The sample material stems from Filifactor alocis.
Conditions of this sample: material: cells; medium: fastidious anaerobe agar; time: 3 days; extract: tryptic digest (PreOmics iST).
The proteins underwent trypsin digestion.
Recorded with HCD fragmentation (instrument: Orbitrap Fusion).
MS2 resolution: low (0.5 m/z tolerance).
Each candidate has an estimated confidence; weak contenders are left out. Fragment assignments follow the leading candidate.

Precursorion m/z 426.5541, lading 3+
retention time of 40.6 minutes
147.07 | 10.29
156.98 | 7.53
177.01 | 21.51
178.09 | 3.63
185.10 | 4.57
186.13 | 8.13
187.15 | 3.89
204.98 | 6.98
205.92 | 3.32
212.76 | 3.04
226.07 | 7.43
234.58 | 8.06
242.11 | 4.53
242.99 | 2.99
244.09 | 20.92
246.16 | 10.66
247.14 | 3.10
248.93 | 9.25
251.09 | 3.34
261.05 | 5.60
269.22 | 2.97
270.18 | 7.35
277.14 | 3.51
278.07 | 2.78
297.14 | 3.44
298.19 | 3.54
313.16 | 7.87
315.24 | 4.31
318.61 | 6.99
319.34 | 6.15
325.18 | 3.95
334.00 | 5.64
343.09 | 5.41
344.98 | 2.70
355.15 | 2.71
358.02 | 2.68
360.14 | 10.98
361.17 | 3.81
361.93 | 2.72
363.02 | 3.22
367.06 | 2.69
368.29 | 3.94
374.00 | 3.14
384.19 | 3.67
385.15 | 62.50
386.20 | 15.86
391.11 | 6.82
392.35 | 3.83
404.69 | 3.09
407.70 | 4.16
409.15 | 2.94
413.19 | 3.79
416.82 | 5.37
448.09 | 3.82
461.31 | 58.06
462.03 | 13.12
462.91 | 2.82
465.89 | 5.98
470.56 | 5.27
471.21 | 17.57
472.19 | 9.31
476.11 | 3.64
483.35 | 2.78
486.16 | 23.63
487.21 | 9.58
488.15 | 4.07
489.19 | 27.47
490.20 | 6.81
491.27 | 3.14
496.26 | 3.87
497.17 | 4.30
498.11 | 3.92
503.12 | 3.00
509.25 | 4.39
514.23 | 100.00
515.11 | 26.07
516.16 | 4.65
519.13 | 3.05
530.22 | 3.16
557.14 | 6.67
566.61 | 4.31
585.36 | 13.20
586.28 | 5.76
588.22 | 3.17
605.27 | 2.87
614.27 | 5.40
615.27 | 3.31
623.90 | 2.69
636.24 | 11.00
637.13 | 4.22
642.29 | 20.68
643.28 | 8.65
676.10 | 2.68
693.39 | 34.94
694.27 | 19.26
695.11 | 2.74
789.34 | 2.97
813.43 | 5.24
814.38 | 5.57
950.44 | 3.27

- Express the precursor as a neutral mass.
  In daltons, 1276.640, from (m/z − 1.00728) × 3.

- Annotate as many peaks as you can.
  {"147.07": "y1+", "246.16": "y2+", "270.18": "b2+", "360.14": "y3+", "361.17": "y3+ isotope", "385.15": "b3+", "386.20": "b3+ isotope", "471.21": "y4-H2O+", "489.19": "y4+", "490.20": "y4+ isotope", "514.23": "b4+", "515.11": "b4+ isotope", "585.36": "b5+", "586.28": "b5+ isotope", "636.24": "y5+", "637.13": "y5+ isotope", "642.29": "b6+", "643.28": "b6+ isotope", "693.39": "y6+", "694.27": "y6+ isotope", "789.34": "b7+"}

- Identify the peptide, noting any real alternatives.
  RLDEAGFENVK, probability 99%

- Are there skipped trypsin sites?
  1, C-terminal to R1.

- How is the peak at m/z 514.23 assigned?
  The ion b4+ gives the peak at m/z 514.23; it corresponds to the first 4 residues (RLDE), charge 1+.

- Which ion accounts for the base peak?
  The peak at m/z 514.23 is b4+: the first 4 residues (RLDE), charge 1+.

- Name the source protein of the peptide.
  Nicotinate phosphoribosyltransferase (pncB, D6GR96), residues 274 to 284.